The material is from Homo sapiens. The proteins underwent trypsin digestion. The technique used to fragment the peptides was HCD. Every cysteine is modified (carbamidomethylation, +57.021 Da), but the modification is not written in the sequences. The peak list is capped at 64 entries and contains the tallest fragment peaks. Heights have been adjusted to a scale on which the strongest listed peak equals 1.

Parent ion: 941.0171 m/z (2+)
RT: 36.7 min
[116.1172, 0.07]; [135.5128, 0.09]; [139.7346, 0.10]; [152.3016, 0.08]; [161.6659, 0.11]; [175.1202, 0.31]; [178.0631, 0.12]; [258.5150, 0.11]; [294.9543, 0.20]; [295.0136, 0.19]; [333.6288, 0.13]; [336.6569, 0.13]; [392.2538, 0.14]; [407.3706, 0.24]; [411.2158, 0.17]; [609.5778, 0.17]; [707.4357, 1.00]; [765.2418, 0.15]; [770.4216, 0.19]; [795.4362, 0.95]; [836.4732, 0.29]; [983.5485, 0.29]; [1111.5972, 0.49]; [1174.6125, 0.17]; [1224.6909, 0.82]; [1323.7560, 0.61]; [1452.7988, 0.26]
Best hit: KYHEVLQFEPGHIKR, 99%
PTMs: none
Formula: C87H133N25O22
Calculated monoisotopic mass: 1880.0057 Da
Taxon: Homo sapiens
Residues the ladder does not order: K1-Y2, P10-K14
Peak annotations: 175.1202 is y1, 411.2158 is b3-H2O, 707.4357 is y6, 770.4216 is b6, 795.4362 is y13²⁺, 836.4732 is y7, 983.5485 is y8, 1111.5972 is y9, 1174.6125 is b9, 1224.6909 is y10, 1323.7560 is y11, 1452.7988 is y12